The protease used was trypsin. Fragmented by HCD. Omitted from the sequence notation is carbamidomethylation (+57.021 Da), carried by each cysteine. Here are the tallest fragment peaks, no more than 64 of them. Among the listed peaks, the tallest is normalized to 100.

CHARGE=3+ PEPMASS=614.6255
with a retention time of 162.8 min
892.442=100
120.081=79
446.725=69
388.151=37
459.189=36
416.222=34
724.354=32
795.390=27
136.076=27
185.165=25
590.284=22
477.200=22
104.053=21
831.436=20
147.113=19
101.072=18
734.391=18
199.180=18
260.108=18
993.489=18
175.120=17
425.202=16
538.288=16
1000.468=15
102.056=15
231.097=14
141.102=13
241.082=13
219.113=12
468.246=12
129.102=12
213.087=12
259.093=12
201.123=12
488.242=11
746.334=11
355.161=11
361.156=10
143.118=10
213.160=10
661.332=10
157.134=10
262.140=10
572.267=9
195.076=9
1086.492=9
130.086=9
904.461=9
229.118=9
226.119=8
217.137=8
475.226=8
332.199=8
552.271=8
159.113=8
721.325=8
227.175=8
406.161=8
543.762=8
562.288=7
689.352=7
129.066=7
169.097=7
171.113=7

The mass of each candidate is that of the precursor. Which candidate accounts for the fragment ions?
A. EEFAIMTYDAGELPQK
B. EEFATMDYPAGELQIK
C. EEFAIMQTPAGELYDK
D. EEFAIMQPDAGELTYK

Pick C, EEFAIMQTPAGELYDK.

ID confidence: firm
Ion assignments: y8 = 892.442 | F immonium = 120.081 | y8^2+ = 446.725 | b3-H2O = 388.151 | b4-H2O = 459.189 | y6 = 724.354 | y7 = 795.390 | Y immonium = 136.076 | b5 = 590.284 | b4 = 477.200 | M immonium = 104.053 | y1 = 147.113 | Q immonium = 101.072 | internal MQ = 260.108 | y9 = 993.489 | y3 = 425.202 | y4 = 538.288 | a1 = 102.056 | a2 = 231.097 | internal PA-CO = 141.102 | b2-H2O = 241.082 | internal FA = 219.113 | internal PAGEL = 468.246 | y1-H2O = 129.102 | b2 = 259.093 | y9-H2O^2+ = 488.242 | internal PAGE = 355.161 | internal MQT = 361.156 | y2 = 262.140 | b5-H2O = 572.267 | y1-NH3 = 130.086 | internal PAG = 226.119 | internal FAI = 332.199 | y10-H2O^2+ = 552.271 | b6 = 721.325 | b3 = 406.161 | a5 = 562.288 | internal AG = 129.066 | internal PA = 169.097